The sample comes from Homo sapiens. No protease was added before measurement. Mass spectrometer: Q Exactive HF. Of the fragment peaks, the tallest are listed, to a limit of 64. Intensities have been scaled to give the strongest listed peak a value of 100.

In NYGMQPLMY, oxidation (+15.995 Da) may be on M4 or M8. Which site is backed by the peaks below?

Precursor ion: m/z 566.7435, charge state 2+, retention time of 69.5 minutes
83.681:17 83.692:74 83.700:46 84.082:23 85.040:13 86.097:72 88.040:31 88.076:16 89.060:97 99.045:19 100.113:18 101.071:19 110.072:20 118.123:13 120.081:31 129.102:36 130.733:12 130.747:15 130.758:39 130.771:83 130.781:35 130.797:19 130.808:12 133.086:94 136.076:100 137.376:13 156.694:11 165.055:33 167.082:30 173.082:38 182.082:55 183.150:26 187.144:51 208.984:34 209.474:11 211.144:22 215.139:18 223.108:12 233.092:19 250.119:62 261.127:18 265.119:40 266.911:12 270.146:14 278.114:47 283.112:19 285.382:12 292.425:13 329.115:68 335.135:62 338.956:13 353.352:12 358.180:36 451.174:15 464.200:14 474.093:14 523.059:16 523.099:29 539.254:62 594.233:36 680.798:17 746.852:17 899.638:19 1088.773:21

The signal assigned to y2 at 329.115, y4 at 539.254 and b5 at 594.233 is compatible with M8 and not with M4. Site = M8; peptide = NYGMQPLM(ox)Y.

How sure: 0.99
Explained peaks:
y1: 182.082
y2: 329.115
y4: 539.254
b2: 278.114
b3: 335.135
b5: 594.233
y2-CH4SO: 265.119
a2: 250.119
int(PLM(ox)): 358.180
L/I immonium: 86.097
Q immonium: 101.071
Y immonium: 136.076